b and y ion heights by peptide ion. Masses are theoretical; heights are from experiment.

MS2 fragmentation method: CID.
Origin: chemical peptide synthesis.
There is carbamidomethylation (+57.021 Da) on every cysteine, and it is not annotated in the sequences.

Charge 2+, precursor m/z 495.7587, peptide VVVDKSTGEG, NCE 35
	199.144 = 23 b2+
	298.213 = 4 b3+
	396.690 = 5 y8++
	413.239 = 2 b4+
	450.183 = 2 y5+
	458.243 = 36 b9++
	541.334 = 1 b5+
	578.278 = 2 y6+
	693.305 = 15 y7+
	729.414 = 3 b7+
	786.436 = 1 b8+
	792.373 = 100 y8+
	891.442 = 2 y9+

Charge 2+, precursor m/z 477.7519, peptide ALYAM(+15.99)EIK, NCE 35
	147.113 = 2 y1+
	185.128 = 23 b2+
	260.197 = 4 y2+
	348.192 = 8 b3+
	385.691 = 52 y6++
	389.239 = 2 y3+
	419.229 = 18 b4+
	442.233 = 6 y7++
	536.275 = 7 y4+
	566.264 = 1 b5+
	607.312 = 25 y5+
	695.307 = 3 b6+
	770.375 = 100 y6+
	808.391 = 8 b7+

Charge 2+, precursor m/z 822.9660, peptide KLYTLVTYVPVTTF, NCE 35
	267.134 = 3 y2+
	368.182 = 6 y3+
	405.250 = 2 b3+
	506.297 = 1 b4+
	564.303 = 74 y5+
	589.845 = 1 b10++
	619.381 = 4 b5+
	639.379 = 13 b11++
	663.371 = 27 y6+
	689.903 = 3 b12++
	718.450 = 25 b6+
	740.427 = 7 b13++
	927.482 = 18 y8+
	982.561 = 30 b8+
	1026.551 = 4 y9+
	1081.629 = 100 b9+
	1277.750 = 19 b11+
	1378.798 = 10 b12+

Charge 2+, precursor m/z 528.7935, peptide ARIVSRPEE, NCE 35
	228.146 = 27 b2+
	277.103 = 1 y2+
	341.230 = 4 b3+
	342.219 = 45 b6++
	374.156 = 45 y3+
	390.746 = 10 b7++
	415.224 = 2 y7++
	440.298 = 20 b4+
	455.267 = 100 b8++
	493.275 = 4 y8++
	617.289 = 37 y5+
	683.431 = 20 b6+
	716.357 = 42 y6+
	829.441 = 79 y7+

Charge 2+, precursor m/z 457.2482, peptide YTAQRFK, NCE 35
	147.113 = 8 y1+
	265.118 = 25 b2+
	294.181 = 6 y2+
	325.193 = 25 y5++
	336.155 = 2 b3+
	375.716 = 49 y6++
	384.195 = 10 b6++
	450.282 = 25 y3+
	578.341 = 24 y4+
	620.315 = 12 b5+
	649.378 = 100 y5+
	750.426 = 18 y6+
	767.383 = 27 b6+